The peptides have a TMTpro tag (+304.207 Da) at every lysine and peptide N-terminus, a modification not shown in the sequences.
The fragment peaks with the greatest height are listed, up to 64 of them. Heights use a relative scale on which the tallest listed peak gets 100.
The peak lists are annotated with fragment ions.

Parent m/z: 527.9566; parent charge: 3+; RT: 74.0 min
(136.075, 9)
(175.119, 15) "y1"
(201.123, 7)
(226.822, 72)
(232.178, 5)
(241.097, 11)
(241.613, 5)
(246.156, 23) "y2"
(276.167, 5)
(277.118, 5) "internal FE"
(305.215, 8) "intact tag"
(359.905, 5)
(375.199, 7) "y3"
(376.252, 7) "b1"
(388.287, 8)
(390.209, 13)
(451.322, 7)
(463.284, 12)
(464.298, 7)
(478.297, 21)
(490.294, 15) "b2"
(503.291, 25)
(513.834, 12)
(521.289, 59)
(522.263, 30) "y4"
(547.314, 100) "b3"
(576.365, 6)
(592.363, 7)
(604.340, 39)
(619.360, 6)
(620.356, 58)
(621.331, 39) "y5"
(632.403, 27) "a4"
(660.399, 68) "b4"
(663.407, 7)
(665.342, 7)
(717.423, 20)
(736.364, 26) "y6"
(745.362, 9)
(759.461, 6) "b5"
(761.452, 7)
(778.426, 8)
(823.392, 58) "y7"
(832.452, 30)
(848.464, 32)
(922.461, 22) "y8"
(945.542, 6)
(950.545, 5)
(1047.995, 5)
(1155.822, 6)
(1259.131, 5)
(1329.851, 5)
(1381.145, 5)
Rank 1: ANGLVSDVFEAR
P(correct): 0.99
Molecular formula: C63[13C]7H113N17[15N]2O22 | Precursor error: -0.2 ppm | Cleavages seen: 11 of 11 | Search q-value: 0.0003 | Order not fixed by the main ion series: none

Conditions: Digested with trypsin. The instrument in this experiment was Orbitrap Fusion Lumos.